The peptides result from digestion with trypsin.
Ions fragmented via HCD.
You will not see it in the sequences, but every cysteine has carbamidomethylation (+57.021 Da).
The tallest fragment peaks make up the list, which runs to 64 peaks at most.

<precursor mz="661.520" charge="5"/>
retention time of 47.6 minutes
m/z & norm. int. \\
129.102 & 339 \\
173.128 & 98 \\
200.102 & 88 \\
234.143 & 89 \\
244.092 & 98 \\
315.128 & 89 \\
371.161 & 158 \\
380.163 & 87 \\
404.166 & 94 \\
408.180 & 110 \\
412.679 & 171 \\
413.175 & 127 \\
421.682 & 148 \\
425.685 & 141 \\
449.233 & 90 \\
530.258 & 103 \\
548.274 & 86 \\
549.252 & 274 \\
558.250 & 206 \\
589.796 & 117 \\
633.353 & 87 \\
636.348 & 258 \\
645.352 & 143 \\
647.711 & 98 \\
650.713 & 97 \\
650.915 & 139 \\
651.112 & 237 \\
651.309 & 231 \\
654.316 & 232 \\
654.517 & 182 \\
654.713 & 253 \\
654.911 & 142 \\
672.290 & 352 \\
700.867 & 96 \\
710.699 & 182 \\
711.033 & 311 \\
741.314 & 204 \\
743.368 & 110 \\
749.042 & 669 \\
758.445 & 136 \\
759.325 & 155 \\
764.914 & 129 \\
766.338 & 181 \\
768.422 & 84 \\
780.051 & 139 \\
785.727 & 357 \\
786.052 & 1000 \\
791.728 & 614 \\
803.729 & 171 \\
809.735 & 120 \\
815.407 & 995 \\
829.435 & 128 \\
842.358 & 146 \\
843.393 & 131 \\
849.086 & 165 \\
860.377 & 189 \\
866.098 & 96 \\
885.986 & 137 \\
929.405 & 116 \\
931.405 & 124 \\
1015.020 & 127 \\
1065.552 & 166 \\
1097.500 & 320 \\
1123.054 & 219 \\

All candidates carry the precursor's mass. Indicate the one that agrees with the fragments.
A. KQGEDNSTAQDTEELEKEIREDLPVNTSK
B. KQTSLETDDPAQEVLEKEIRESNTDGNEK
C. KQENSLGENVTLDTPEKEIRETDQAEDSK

It is A, KQGEDNSTAQDTEELEKEIREDLPVNTSK.

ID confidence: 99%
Labelled peaks: {"y21+++": 815.407, "y19+++": 749.042, "y20+++": 791.728, "b6": 672.290, "y1-H2O": 129.102, "y18+++ isotope": 711.033, "y11++": 636.348, "y19++": 1123.054, "b5": 558.250, "b7-H2O": 741.314, "b8": 860.377, "y18+++": 710.699, "y18++": 1065.552, "y22+++": 849.086, "b7-H2O++": 371.161, "b7": 759.325, "b8-H2O++": 421.682, "b8-H2O": 842.358, "y6": 645.352, "y15++": 885.986, "y7": 758.445, "y13++": 764.914, "y14++": 829.435, "y17++": 1015.020, "b9": 931.405, "a5": 530.258, "int. QD": 244.092, "y12++": 700.867, "y4": 449.233, "y2": 234.143, "int. QGE": 315.128, "int. AQ": 200.102, "b7++": 380.163}